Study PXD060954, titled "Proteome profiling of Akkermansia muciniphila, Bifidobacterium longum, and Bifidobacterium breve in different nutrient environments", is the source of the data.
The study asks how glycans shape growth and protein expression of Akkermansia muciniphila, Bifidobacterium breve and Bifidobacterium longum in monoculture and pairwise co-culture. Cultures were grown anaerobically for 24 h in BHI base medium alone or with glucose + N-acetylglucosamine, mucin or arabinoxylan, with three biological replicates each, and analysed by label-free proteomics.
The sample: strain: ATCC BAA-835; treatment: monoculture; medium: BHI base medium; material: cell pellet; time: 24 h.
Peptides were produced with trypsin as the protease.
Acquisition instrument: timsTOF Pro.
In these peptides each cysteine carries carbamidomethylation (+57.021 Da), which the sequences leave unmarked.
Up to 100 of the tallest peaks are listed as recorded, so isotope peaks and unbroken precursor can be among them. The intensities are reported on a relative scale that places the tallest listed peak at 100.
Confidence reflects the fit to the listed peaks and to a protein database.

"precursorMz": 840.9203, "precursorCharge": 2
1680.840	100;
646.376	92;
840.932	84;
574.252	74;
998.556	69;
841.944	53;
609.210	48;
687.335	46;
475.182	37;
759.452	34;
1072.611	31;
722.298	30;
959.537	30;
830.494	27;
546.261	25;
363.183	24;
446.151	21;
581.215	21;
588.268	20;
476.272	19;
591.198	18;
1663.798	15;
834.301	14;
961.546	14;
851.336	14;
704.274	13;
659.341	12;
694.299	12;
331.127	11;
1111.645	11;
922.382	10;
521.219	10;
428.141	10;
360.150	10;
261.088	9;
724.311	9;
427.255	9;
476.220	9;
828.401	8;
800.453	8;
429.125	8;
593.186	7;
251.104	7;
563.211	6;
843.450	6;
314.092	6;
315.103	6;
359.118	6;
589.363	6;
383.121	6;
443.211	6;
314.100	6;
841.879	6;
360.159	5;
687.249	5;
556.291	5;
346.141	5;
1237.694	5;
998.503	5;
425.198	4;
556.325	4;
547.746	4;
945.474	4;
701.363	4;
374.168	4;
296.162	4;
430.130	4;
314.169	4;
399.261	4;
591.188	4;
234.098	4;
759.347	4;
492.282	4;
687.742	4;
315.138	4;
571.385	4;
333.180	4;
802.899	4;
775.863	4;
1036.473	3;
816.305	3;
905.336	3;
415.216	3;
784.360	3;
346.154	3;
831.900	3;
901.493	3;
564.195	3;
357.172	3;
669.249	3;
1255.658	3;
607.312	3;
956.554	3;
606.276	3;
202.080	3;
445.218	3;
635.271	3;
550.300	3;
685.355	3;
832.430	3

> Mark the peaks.
646.376: y6
609.210: b5
759.452: y7
1072.611: y10
722.298: b6
959.537: y9
830.494: y8
363.183: y3
446.151: b4
581.215: a5
476.272: y4
591.198: b5-H2O
834.301: b7-NH3
851.336: b7
704.274: b6-H2O
694.299: a6
331.127: b3
922.382: b8
521.219: int(EDYL)
428.141: b4-H2O
427.255: int(LEAI)
429.125: b4-NH3
359.118: int(NED)
589.363: y5
314.100: b3-NH3
296.162: int(LEA-H2O)
430.130: b4-NH3 isotope
314.169: int(LEA)
905.336: b8-NH3
346.154: y3-NH3
831.900: parent-H2O++
202.080: b2

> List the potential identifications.
SNEDYLEAIGLLSEK
Confidence in the match: 99%
Other candidates: n/a

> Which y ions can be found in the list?
y3, y4, y5, y6, y7, y8, y9 and y10.

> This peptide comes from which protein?
Transcriptional regulator MntR (Amuc_0246, B2UME0), residues 7 to 21.

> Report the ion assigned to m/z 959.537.
The peak at m/z 959.537 comes from y9, that is, the last 9 residues (EAIGLLSEK), charge 1+.

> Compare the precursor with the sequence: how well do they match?
The error is +0.4 ppm, given a calculated m/z of 840.9200.